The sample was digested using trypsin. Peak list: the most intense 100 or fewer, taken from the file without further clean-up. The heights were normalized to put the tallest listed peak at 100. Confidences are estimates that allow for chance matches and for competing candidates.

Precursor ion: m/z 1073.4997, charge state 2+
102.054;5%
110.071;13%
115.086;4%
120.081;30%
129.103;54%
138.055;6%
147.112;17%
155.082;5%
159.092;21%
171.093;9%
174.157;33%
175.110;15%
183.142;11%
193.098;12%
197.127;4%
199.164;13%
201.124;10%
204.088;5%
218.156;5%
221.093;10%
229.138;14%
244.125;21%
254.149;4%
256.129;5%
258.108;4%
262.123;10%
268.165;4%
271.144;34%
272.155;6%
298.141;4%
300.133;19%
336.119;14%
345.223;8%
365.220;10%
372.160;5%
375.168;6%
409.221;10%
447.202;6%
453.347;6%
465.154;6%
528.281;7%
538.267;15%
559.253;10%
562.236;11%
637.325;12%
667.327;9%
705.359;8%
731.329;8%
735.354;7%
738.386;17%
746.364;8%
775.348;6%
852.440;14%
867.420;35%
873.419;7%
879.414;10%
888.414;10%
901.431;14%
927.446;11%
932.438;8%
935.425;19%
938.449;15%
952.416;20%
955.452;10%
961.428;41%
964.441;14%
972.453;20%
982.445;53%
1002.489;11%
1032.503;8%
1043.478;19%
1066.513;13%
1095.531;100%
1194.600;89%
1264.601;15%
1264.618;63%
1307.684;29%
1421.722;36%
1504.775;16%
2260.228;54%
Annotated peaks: 409.221 is y3; 538.267 is y4; 637.325 is y5; 738.386 is y6; 867.420 is y7; 982.445 is y8; 1095.531 is y9; 1194.600 is y10; 1307.684 is y11; 1421.722 is y12; 221.093 is b2; 336.119 is b3; 465.154 is b4; 952.416 is b8; 964.441 is y8-H2O; 888.414 is b8-CH4SO; 193.098 is a2; 375.168 is LM[Oxidation]N internal; 102.054 is E immonium
Sequence: GYDELM[Oxidation]NLVLDETVEYAR (99%)
Modified residues: oxidation on M6
Elemental formula: C93H144N22O34S
Monoisotopic mass: 2144.9936 Da
Mass error: -4.1 ppm
Share of listed intensity explained: 36%
Measured neutral mass: 2144.985 Da
Stretches of unproven order: G1-Y2, L5-M6, Y16-R18